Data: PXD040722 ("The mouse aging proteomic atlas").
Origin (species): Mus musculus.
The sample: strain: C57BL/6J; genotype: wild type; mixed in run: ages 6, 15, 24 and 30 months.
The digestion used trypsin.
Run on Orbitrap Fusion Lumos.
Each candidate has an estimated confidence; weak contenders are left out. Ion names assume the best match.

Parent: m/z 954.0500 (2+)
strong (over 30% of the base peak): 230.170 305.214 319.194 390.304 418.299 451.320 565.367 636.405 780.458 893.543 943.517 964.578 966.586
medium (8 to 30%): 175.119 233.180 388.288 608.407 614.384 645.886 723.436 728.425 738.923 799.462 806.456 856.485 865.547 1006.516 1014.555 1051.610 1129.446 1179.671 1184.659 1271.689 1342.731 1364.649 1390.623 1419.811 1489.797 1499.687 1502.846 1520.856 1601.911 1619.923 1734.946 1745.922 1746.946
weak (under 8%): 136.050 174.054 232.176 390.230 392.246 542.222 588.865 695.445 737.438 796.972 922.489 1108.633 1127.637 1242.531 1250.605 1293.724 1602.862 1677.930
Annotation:
- 451.32: y1 +K[+304.2071]
- 614.38: y2 +Y
- 728.43: y3 +N
- 799.46: y4 +A
- 856.49: y5 +G
- 943.52: y6 +S
- 1014.56: y7 +A
- 1127.64: y8 +L
- 1184.66: y9 +G
- 1271.69: y10 +S
- 1342.73: y11 +A
- 1489.80: y12 +F
- 418.30: b1 +[+304.2071]-I
- 565.37: b2 +F
- 636.41: b3 +A
- 723.44: b4 +S
- 780.46: b5 +G
- 893.54: b6 +L
- 964.58: b7 +A
- 1051.61: b8 +S
- 1108.63: b9 +G
- 1179.67: b10 +A
- 390.30: a1
- 608.41: a3
- 695.45: a4
- 865.55: a6
- 305.21: intact tag
Putative IDs:
  [+304.2071]-IFASGLASGANYK[+304.2071] (confidence 0.99)
PTMs: a TMTpro tag on the N-terminus and a TMTpro tag on K13
Monoisotopic mass: 1906.0809 Da
Mass error: +2.4 ppm
Bonds covered: 12 of 12
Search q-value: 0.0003
Protein's organism: Mus musculus
Neutral mass: 1906.085 Da
Stretches of unproven order: none